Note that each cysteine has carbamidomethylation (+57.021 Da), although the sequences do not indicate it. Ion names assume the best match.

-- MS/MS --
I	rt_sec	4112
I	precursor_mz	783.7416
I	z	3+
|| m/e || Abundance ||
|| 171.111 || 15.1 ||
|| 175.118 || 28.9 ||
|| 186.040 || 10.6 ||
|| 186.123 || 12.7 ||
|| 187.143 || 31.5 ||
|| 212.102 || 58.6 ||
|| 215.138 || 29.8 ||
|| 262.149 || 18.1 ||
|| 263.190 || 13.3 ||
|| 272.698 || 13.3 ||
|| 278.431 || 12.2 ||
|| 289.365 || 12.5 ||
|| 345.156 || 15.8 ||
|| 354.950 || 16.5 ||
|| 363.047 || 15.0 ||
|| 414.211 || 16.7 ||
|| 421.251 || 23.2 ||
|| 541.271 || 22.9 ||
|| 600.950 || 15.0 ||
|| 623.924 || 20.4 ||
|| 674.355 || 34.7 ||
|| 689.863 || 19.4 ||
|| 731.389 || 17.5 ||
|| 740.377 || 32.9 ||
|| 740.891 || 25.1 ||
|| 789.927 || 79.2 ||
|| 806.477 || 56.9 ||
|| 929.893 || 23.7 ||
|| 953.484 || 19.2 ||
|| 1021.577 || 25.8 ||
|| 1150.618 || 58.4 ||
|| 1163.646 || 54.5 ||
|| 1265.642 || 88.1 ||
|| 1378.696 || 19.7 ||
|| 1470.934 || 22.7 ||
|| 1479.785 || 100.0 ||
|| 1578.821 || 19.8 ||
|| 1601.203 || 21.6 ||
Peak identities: 175.118 -> y1 +R; 421.251 -> y3 +VF; 806.477 -> y7; 1021.577 -> y9 +NT; 1150.618 -> y10 +E; 1265.642 -> y11 +D; 689.863 -> y12^2 +I; 1479.785 -> y13 +T; 740.377 -> y13^2; 1578.821 -> y14 +V; 789.927 -> y14^2; 215.138 -> b2 +LT; 731.389 -> y13-18^2; 953.484 -> b9-18; 187.143 -> a2; 345.156 -> int. TGW; 541.271 -> int. PTGWV
Assignment: LTDPTGWVTIDENTGSIKVFR (99%)
Elemental formula: C105H165N27O34; Calculated monoisotopic mass: 2348.2012 Da; Error: +0.7 ppm; Bond coverage: 10 of 20; Protein: Desmocollin-2 (DSC2, Q02487); Residues: 511-531; Measured neutral mass: 2348.203 Da; Residues whose order the peaks leave open: L1-T2, D3-W7, N13-T14, G15-K18, V19-F20

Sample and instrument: Derived from Homo sapiens. Conditions of this sample: material: urine; method: MStern blot, Q Exactive, 75 min gradient, DDA. Cleavage enzyme: trypsin. Peptide fragmentation: HCD.